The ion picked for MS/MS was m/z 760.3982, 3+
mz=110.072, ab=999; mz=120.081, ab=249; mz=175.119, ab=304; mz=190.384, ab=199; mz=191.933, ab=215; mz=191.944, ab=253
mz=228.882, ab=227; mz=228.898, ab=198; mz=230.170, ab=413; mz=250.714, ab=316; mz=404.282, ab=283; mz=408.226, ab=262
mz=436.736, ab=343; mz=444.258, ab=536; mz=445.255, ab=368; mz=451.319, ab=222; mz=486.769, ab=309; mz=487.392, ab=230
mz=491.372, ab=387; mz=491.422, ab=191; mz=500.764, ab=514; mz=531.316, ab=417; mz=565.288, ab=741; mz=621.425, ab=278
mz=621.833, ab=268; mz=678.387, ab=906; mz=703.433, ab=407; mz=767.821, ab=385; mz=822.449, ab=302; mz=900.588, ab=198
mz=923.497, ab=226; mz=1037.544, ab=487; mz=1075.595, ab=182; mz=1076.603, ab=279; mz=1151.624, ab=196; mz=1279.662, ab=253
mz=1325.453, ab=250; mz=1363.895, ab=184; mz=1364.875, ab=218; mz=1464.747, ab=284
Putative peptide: (tmt)-AVMFHGQELNTTTFNLAR - secure, 99%
Formula: C98[13C]4H160N27[15N]O29S
Monoisotopic mass: 2278.1731 Da
Bond coverage: 10 of 17
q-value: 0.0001
Organism: Lacticaseibacillus rhamnosus
Peak assignments: 110.072 is immonium H | 120.081 is immonium F | 175.119 is y1 | 230.170 is cleaved tag | 408.226 is b5++ | 436.736 is b6++ | 500.764 is b7++ | 531.316 is b3 | 565.288 is b8++ | 621.833 is b9++ | 678.387 is b4 | 822.449 is y7 | 923.497 is y8 | 1037.544 is y9 | 1279.662 is y11 | 1464.747 is y13

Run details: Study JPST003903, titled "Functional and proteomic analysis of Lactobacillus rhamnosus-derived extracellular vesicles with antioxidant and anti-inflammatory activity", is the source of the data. Sample from Lacticaseibacillus rhamnosus. Sample details: strain: BS-Pro-8 (KCTC 15876BP); material: bacterial vesicles (extracellular vesicles and cell-derived vesicles, pooled); method: TMT 6-plex, nano-LC C18, Orbitrap Exploris 480; tmt channels: extracellular vesicles and cell-derived vesicles. The digestion used trypsin. For these spectra the fragmentation method was HCD.